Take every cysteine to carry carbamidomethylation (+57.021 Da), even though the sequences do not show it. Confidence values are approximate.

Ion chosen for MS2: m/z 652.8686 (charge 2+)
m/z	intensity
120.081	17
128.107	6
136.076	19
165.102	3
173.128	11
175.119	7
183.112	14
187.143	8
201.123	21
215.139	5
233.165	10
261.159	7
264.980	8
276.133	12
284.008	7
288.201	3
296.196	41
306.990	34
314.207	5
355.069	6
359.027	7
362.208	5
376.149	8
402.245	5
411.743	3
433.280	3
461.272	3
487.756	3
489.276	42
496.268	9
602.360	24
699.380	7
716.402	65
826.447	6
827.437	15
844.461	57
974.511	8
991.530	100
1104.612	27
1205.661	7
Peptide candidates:
* VTIFQNISNLR: 0.99
Modifications: none; Monoisotopic mass: 1303.7248 Da; Precursor error: -1.7 ppm; Matched intensity: 84%; Bonds covered: 10 of 10; Taxon: Homo sapiens; Neutral mass: 1303.723 Da
Fragment matches:
imm F 120.081
a2 173.128
y1 175.119
b2-18 183.112
internal TI-28 187.143
b2 201.123
internal TI 215.139
internal IF-28 233.165
internal IF 261.159
internal FQ 276.133
y2 288.201
b3-18 296.196
b3 314.207
internal TIF 362.208
y3 402.245
a4 433.280
b4 461.272
y8-17^2+ 487.756
y4 489.276
y8^2+ 496.268
y5 602.360
y6-17 699.380
y6 716.402
y7-18 826.447
y7-17 827.437
y7 844.461
y8-17 974.511
y8 991.530
y9 1104.612
y10 1205.661

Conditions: The sample material stems from Homo sapiens. Acquired with HCD fragmentation.